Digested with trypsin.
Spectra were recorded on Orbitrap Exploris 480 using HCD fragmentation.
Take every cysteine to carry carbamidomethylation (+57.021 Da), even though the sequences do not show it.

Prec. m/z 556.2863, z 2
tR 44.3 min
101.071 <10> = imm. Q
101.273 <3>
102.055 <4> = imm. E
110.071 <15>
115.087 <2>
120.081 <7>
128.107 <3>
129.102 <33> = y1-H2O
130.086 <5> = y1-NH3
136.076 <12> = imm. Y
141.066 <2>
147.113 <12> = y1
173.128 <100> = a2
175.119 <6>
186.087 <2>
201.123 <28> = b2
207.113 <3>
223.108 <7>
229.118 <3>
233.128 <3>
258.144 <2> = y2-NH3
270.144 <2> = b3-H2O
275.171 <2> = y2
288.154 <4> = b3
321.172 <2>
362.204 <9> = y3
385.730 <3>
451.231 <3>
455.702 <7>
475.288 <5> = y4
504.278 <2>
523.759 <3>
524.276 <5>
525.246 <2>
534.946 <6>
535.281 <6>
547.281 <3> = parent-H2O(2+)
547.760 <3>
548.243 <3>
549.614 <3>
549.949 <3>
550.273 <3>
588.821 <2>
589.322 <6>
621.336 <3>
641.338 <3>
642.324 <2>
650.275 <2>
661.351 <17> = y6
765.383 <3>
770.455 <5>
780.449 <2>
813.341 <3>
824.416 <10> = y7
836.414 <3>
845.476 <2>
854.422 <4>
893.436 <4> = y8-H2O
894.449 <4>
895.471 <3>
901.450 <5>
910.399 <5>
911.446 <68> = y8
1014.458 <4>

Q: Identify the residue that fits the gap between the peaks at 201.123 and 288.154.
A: The spacing comes out at 87.031. That corresponds to serine (S), residue mass 87.032.

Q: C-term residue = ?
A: K (lysine).

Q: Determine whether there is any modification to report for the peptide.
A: Nope.

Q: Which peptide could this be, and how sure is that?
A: TVSYGELSQK (99%)

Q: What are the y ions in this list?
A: y1, y2, y3, y4, y6, y7 and y8.

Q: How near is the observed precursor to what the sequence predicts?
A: Calculation gives m/z 556.2851, hence an error of +2.1 ppm.